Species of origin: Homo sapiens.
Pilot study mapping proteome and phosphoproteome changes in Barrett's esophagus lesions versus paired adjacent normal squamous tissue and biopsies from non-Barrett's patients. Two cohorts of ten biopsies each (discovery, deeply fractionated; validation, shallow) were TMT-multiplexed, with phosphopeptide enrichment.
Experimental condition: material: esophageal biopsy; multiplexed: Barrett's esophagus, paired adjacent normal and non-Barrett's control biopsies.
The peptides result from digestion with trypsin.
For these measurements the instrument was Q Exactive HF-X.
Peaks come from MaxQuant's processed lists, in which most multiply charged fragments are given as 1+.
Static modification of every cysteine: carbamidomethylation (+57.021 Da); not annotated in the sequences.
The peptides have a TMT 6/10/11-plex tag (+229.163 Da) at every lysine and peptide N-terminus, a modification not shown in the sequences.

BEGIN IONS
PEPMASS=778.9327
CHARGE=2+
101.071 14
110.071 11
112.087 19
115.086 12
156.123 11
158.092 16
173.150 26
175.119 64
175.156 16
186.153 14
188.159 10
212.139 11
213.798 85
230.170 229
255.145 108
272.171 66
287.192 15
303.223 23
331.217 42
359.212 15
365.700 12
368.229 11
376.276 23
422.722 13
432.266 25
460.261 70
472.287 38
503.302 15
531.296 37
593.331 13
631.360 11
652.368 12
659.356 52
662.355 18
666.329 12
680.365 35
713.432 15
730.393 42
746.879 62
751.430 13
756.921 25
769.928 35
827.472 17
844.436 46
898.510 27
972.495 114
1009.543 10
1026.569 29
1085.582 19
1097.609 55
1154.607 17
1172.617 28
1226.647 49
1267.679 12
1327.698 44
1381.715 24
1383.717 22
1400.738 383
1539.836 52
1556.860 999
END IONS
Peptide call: TEAQANQISLPR [99%]
PTMs: only the fixed ones | Explained intensity: 70% | Bond coverage: 11 of 11 | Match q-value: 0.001 | Observed mass: 1555.851 Da | Stretches of unproven order: none
Peak identities: 1556.860 [precursor] | 230.170 [tag ion] | 972.495 [b7] | 255.145 [y2-NH3] | 460.261 [b2] | 272.171 [y2] | 175.119 [y1] | 1097.609 [y10] | 659.356 [b4] | 1226.647 [y11] | 844.436 [b6] | 331.217 [b1] | 730.393 [b5] | 472.287 [y4] | 531.296 [b3] | 769.928 [precursor-H2O++] | 1026.569 [y9] | 1172.617 [b9] | 898.510 [y8] | 432.266 [a2] | 303.223 [a1] | 112.087 [R-NH3 immonium] | 1085.582 [b8] | 1154.607 [b9-H2O] | 827.472 [y7] | 158.092 [y1-NH3] | 713.432 [y6] | 503.302 [a3] | 101.071 [Q immonium] | 1267.679 [b10-H2O] | 368.229 [y3-NH3] | 631.360 [a4] | 1009.543 [y9-NH3]